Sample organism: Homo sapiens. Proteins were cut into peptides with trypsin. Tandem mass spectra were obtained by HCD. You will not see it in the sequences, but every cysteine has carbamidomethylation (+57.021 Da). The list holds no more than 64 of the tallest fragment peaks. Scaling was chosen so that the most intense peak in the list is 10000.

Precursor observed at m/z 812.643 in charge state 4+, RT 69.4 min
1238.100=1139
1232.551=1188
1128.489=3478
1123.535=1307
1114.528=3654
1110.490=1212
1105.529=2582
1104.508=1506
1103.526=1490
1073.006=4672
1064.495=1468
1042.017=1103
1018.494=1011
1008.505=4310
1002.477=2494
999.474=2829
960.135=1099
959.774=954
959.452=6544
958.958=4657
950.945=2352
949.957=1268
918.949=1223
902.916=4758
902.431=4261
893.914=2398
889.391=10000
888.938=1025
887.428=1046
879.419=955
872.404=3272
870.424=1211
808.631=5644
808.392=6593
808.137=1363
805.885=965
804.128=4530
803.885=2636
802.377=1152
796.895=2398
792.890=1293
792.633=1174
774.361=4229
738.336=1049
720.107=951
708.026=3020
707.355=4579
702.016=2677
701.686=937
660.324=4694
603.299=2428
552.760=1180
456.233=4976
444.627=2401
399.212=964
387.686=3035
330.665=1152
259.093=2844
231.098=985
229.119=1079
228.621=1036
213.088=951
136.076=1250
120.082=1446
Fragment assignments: [(399.212, "y3 +HSR"), (456.233, "y4 +G"), (228.621, "y4 2+"), (603.299, "y5 +F"), (660.324, "y6 +G"), (330.665, "y6 2+"), (774.361, "y7 +N"), (387.686, "y7 2+"), (889.391, "y8 +D"), (1002.477, "y9 +I"), (1103.526, "y10 +T"), (1232.551, "y11 +E"), (707.355, "y19 3+"), (959.452, "y25 3+"), (259.093, "b2 +EE"), (1128.489, "b9"), (738.336, "b12 2+ +PHL"), (802.377, "b13 2+ +Q"), (958.958, "b16 2+ +AEI"), (1008.505, "b17 2+ +V"), (1073.006, "b18 2+ +E"), (1123.535, "b19 2+ +T"), (1110.490, "b9-H2O"), (893.914, "b15-NH3 2+"), (949.957, "b16-H2O 2+"), (999.474, "b17-H2O 2+"), (1064.495, "b18-NH3 2+"), (1114.528, "b19-H2O 2+"), (231.098, "a2"), (808.137, "parent-H2O 4+"), (808.392, "parent-NH3 4+"), (229.119, "int(VE)"), (120.082, "imm(F)")]
Top hit: EEITM[+15.9949]EHLEPHLQAEIVETIDNGFGHSR
Match confidence: confident, 99%
Competing matches: -
PTMs: oxidation on M5; Calculated monoisotopic mass: 3246.5252 Da; Bond coverage: 15 of 27; Protein: Torsin-3A (TOR3A, Q9H497); Protein positions: 295-322; Order not fixed by the main ion series: T4-E9, P10-L12, A14-I16, H26-R28